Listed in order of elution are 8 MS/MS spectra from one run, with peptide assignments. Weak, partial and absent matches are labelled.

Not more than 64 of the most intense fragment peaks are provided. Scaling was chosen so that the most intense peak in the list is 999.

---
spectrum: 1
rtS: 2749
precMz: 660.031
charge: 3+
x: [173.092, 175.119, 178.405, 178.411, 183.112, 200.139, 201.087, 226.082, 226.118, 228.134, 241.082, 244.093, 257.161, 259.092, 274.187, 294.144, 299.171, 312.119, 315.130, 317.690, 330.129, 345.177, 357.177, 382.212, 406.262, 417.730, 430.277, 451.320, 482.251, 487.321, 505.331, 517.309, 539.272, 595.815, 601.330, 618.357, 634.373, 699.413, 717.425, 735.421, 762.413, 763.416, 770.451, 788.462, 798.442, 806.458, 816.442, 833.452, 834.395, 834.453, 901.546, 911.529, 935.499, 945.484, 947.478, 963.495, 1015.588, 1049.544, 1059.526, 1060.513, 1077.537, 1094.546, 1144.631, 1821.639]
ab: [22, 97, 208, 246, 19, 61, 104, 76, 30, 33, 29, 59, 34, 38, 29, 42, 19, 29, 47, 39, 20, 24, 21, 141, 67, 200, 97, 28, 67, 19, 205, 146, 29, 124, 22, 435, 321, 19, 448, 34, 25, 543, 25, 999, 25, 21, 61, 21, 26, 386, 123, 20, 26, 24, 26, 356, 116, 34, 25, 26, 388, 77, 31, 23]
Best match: [TMTpro]-TVEEAENIAVTSGVVR, probability 0.99
Bond coverage: 14 of 15 | Order taken from the database: G13-V14
Fragment ions: {"175.119": "y1", "274.187": "y2", "430.277": "y4", "517.309": "y5", "618.357": "y6", "717.425": "y7", "788.462": "y8", "901.546": "y9", "1015.588": "y10", "1144.631": "y11", "406.262": "b1", "505.331": "b2", "634.373": "b3", "763.416": "b4", "834.453": "b5", "963.495": "b6", "1077.537": "b7", "257.161": "y2-NH3", "601.330": "y6-NH3", "699.413": "y7-H2O", "770.451": "y8-H2O", "487.321": "b2-H2O", "816.442": "b5-H2O", "945.484": "b6-H2O", "1059.526": "b7-H2O", "1060.513": "b7-NH3", "735.421": "a4", "806.458": "a5", "935.499": "a6", "1049.544": "a7", "173.092": "int EA-CO", "200.139": "int NI-CO", "201.087": "int EA", "226.082": "int EN-H2O", "228.134": "int NI", "241.082": "int EE-H2O", "244.093": "int EN", "259.092": "int EE", "299.171": "int NIA", "312.119": "int EEA-H2O", "315.130": "int AEN", "330.129": "int EEA", "345.177": "int VTSG", "357.177": "int ENI"}

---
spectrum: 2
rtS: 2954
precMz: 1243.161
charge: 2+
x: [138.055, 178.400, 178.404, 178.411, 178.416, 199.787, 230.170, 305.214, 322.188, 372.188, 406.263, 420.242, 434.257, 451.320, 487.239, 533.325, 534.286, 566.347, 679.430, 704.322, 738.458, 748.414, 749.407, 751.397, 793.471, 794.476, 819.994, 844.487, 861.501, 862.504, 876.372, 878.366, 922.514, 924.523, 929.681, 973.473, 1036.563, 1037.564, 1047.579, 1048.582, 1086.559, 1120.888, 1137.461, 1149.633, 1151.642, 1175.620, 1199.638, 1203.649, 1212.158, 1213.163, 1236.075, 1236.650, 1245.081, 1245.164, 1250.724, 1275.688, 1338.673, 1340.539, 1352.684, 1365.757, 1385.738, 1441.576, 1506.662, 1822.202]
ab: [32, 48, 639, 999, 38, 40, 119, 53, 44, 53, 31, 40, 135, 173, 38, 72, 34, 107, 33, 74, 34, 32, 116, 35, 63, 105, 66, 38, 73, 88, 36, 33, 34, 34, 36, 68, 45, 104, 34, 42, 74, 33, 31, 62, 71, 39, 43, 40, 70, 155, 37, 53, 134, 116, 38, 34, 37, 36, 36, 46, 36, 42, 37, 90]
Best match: [TMTpro]-EVTDM[Oxidation]NLNVINEGGIDK[TMTpro], probability 0.99
Bond coverage: 10 of 16 | Order taken from the database: T3-D4, M5-V9
Fragment ions: {"451.320": "y1", "566.347": "y2", "679.430": "y3", "793.471": "y5", "922.514": "y6", "1036.563": "y7", "1149.633": "y8", "434.257": "b1", "533.325": "b2", "749.407": "b4", "406.263": "a1", "305.214": "cleaved tag"}

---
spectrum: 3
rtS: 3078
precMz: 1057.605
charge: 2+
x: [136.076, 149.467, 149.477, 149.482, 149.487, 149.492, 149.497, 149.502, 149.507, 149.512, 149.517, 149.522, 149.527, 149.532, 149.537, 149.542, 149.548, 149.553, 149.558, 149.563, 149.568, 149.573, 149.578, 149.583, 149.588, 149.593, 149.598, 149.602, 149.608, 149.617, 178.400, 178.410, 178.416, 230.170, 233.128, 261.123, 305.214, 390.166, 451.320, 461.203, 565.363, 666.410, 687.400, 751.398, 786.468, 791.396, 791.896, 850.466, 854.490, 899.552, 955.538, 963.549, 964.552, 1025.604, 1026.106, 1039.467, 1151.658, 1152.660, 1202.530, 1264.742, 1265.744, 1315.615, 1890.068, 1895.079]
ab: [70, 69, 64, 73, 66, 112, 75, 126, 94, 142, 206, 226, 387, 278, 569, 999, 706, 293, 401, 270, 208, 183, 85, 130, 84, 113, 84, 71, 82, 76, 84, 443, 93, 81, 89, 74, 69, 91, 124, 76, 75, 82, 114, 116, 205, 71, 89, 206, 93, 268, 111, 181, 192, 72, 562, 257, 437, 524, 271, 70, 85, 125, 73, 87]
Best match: [TMTpro]-M[Oxidation]GLEVIPVTSTTNK[TMTpro], probability 0.90
Bond coverage: 8 of 13 | Order taken from the database: M1-E4, P7-V8, S10-T11
Fragment ions: {"451.320": "y1", "565.363": "y2", "666.410": "y3", "854.490": "y5", "955.538": "y6", "1151.658": "y8", "1264.742": "y9", "751.398": "b4", "850.466": "b5", "963.549": "b6", "687.400": "b4-CH4SO", "786.468": "b5-CH4SO", "899.552": "b6-CH4SO", "1025.604": "p-CH4SO 2+", "305.214": "cleaved tag", "964.552": "b6 isotope", "1152.660": "y8 isotope", "1265.744": "y9 isotope"}

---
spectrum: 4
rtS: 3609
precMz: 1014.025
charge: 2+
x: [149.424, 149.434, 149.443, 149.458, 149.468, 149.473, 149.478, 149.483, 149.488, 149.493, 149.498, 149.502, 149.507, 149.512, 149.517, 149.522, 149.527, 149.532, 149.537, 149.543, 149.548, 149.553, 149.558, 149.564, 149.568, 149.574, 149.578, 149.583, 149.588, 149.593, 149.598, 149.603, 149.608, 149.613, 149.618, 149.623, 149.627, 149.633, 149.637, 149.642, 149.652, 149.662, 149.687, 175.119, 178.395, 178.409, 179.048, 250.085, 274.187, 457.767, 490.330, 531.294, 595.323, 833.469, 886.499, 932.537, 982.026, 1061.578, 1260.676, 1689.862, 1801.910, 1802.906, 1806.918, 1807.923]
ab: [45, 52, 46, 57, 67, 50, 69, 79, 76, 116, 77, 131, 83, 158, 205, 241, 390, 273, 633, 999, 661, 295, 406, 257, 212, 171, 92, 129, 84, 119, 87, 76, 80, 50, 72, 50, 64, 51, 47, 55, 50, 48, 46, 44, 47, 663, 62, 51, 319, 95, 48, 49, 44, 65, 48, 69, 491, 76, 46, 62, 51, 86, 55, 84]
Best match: [TMTpro]-GM[Oxidation]VEFQEGVELVDVR, probability 0.60
Fragment ions: {"175.119": "y1", "274.187": "y2", "886.499": "y8", "1689.862": "b13-CH4SO", "982.026": "p-CH4SO 2+"}

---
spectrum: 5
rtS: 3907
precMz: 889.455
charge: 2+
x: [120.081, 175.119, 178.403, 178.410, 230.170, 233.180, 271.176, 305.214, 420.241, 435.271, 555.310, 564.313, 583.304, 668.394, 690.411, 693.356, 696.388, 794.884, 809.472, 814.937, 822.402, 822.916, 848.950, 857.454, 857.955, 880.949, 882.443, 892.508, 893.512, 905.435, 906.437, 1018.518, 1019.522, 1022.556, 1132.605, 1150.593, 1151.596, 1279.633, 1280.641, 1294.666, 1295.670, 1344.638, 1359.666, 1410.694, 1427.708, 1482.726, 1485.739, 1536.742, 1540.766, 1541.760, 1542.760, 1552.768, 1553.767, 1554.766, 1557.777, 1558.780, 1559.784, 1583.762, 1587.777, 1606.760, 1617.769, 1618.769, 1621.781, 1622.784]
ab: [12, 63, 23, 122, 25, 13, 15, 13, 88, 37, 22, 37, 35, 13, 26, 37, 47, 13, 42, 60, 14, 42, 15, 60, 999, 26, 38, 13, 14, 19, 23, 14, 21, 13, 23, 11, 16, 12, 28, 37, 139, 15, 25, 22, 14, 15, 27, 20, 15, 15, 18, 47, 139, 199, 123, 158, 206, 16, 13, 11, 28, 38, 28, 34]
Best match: [TMTpro]-DYLLM[Oxidation]EEEFIR, probability 0.90
Bond coverage: 9 of 10 | Order taken from the database: F9-I10
Fragment ions: {"175.119": "y1", "435.271": "y3", "564.313": "y4", "693.356": "y5", "822.402": "y6", "420.241": "b1", "583.304": "b2", "696.388": "b3", "809.472": "b4", "271.176": "y2-NH3", "905.435": "y7-CH4SO", "1018.518": "y8-CH4SO", "1294.666": "y10-CH4SO", "892.508": "b5-CH4SO", "1150.593": "b7-CH4SO", "1279.633": "b8-CH4SO", "555.310": "a2", "668.394": "a3", "857.454": "p-CH4SO 2+", "120.081": "Imm-F", "305.214": "cleaved tag", "893.512": "b5-CH4SO isotope", "1151.596": "b7-CH4SO isotope"}

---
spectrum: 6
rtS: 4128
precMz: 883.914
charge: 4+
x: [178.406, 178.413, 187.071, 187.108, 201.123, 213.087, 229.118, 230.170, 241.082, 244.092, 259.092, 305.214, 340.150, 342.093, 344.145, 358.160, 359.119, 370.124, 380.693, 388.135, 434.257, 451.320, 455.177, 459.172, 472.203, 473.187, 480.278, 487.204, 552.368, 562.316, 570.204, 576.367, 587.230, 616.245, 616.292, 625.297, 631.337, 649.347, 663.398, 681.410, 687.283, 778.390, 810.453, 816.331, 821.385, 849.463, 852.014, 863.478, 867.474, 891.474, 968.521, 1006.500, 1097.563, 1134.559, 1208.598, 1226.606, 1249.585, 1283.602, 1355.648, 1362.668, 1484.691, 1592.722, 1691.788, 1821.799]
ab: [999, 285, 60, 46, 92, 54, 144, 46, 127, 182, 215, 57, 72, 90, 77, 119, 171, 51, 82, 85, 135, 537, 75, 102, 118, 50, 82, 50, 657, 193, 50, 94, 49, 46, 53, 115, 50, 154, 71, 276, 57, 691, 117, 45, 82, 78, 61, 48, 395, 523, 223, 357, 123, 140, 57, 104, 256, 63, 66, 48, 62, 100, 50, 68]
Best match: [TMTpro]-EQSELDQDLDDVEEVEEEETGEETK[TMTpro], probability 0.99
Bond coverage: 21 of 24 | Order taken from the database: E13-V15
Fragment ions: {"451.320": "y1", "552.368": "y2", "681.410": "y3", "810.453": "y4", "867.474": "y5", "968.521": "y6", "1097.563": "y7", "1226.606": "y8", "1355.648": "y9", "1484.691": "y10", "434.257": "b1", "562.316": "b2", "649.347": "b3", "778.390": "b4", "891.474": "b5", "1006.500": "b6", "1134.559": "b7", "1249.585": "b8", "1362.668": "b9", "1592.722": "b11", "1691.788": "b12", "663.398": "y3-H2O", "849.463": "y5-H2O", "1208.598": "y8-H2O", "631.337": "b3-H2O", "863.478": "a5", "187.071": "int GE", "201.123": "int LD-CO", "229.118": "int LD", "241.082": "int EE-H2O", "244.092": "int DQ", "259.092": "int EE", "340.150": "int ELD-H2O", "344.145": "int DLD", "358.160": "int ELD", "359.119": "int DQD", "370.124": "int EEE-H2O", "388.135": "int EEE", "459.172": "int DLDD", "472.203": "int LDQD", "473.187": "int DVEE", "487.204": "int EEVE", "305.214": "cleaved tag"}

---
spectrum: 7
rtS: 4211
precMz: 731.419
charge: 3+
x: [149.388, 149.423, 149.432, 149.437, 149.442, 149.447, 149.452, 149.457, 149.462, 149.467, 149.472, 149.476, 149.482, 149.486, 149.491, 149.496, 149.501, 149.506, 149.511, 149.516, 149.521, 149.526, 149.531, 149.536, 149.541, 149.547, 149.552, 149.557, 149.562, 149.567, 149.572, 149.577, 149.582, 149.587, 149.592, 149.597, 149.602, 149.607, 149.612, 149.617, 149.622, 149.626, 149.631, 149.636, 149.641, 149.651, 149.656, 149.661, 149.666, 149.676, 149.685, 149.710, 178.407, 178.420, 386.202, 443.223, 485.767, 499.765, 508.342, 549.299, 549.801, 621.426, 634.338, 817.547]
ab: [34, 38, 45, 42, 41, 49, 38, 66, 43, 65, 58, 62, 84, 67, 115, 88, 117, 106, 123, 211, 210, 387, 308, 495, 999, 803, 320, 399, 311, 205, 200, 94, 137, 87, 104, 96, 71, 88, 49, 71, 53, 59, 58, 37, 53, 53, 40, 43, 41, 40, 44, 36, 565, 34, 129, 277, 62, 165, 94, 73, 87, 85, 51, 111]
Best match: [TMTpro]-AEEHNIVFMPVIGK[TMTpro], probability 0.90
Bond coverage: 8 of 13 | Order taken from the database: A1-E3, F8-M9, P10-V11, G13-K14
Fragment ions: {"508.342": "y2", "621.426": "y3", "817.547": "y5", "634.338": "b3", "386.202": "b4 2+", "443.223": "b5 2+", "499.765": "b6 2+", "549.299": "b7 2+", "549.801": "b7 2+ isotope"}

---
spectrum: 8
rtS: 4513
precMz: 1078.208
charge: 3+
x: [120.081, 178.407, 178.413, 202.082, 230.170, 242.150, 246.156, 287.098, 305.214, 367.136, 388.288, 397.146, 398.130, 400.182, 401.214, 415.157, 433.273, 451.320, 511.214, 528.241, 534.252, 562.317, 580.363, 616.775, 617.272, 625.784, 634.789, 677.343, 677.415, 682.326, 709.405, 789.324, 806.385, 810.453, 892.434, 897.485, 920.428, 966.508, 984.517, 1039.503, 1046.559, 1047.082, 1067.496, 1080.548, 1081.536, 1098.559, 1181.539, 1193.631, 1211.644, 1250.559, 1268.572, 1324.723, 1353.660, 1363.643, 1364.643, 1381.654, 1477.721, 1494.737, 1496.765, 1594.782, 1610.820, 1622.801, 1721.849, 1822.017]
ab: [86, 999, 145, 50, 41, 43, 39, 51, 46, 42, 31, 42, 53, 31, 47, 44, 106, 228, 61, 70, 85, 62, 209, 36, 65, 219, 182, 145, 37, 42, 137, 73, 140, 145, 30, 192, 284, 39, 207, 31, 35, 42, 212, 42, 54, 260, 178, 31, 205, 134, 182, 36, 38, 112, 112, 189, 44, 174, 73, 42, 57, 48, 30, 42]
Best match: [TMTpro]-QEDENFNSLLQNGDILNSSTEEK[TMTpro], probability 0.99
Bond coverage: 21 of 22 | Order taken from the database: G13-D14
Fragment ions: {"451.320": "y1", "580.363": "y2", "709.405": "y3", "810.453": "y4", "897.485": "y5", "984.517": "y6", "1098.559": "y7", "1211.644": "y8", "1324.723": "y9", "1496.765": "y11", "1610.820": "y12", "433.273": "b1", "562.317": "b2", "677.343": "b3", "806.385": "b4", "920.428": "b5", "1067.496": "b6", "1181.539": "b7", "1268.572": "b8", "1381.654": "b9", "1494.737": "b10", "1622.801": "b11", "966.508": "y6-H2O", "1080.548": "y7-H2O", "1081.536": "y7-NH3", "1193.631": "y8-H2O", "1721.849": "y13-NH3", "1250.559": "b8-H2O", "1363.643": "b9-H2O", "1477.721": "b10-NH3", "892.434": "a5", "1039.503": "a6", "1353.660": "a9", "202.082": "int NS", "242.150": "int LQ", "287.098": "int NGD", "400.182": "int NGDI", "415.157": "int QNGD", "120.081": "Imm-F", "305.214": "cleaved tag", "1364.643": "b9-H2O isotope"}

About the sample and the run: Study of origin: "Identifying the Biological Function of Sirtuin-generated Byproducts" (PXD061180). Organism: Homo sapiens. Sample conditions: strain: HCT116; material: cell lysate; extract: soluble fraction after 48-58 °C heat gradient; multiplexed treatments: water control, O-acetyl-ADP-ribose, ADP-ribose, nicotinamide, NAD, AMP (1 mM each). The proteins underwent trypsin digestion. Instrument used: Orbitrap Fusion Lumos. Fragmentation used: HCD.